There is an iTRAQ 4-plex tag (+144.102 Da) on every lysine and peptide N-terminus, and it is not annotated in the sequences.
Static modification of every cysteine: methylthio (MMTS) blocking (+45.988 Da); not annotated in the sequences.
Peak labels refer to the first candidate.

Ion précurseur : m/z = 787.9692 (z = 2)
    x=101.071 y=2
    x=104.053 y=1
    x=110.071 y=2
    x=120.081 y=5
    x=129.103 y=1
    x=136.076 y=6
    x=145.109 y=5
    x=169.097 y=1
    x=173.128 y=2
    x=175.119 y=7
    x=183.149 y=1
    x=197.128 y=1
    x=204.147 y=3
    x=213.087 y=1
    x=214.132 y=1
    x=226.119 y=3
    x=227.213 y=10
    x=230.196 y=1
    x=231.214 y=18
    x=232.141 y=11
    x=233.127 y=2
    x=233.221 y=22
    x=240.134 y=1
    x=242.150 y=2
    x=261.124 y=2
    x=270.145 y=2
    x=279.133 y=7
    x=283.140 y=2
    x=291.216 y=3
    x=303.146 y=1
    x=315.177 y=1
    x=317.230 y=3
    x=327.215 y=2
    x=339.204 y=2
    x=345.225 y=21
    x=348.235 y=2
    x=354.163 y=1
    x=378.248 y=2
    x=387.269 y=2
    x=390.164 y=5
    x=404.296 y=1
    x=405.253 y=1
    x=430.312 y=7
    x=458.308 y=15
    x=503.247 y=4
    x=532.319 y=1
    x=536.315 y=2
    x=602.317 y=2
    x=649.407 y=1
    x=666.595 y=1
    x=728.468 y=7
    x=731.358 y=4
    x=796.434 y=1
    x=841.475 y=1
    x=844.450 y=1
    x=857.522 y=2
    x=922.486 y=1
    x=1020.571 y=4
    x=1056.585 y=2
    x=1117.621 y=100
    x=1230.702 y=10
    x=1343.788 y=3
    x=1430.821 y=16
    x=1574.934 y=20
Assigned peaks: 175.119: y1; 387.269: y3; 728.468: y6; 1020.571: y8; 1117.621: y9; 1230.702: y10; 1343.788: y11; 232.141: b1; 345.225: b2; 458.308: b3; 327.215: b2-H2O; 204.147: a1; 317.230: a2; 430.312: a3; 1574.934: precursor; 233.127: PY-CO internal; 261.124: PY internal; 390.164: PYE internal; 503.247: LPYE internal; 602.317: PYELV internal; 731.358: PYELVE internal; 136.076: immonium Y; 145.109: whole tag
Peptide: SLLPYELVEIVR
Probability correct: 99%
Mods: only the fixed ones; Elemental formula: C71[13C]3H123N16[15N]O20; Error: +2.4 ppm; Explained intensity: 64%; Neutral mass: 1573.924 Da

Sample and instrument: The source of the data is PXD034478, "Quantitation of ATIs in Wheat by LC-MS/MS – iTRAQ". Organisms in this study: Triticum aestivum and Triticum turgidum subsp. durum. Sample conditions: material: wholemeal flour (grain); extract: total extractable protein (50% 1-propanol, Tris-HCl, DTT), tryptic peptides; itraq mix: control cultivar (114, 116) and ATI-silenced line (115, 117). Proteolysis: trypsin. For these measurements the instrument was Q Exactive HF.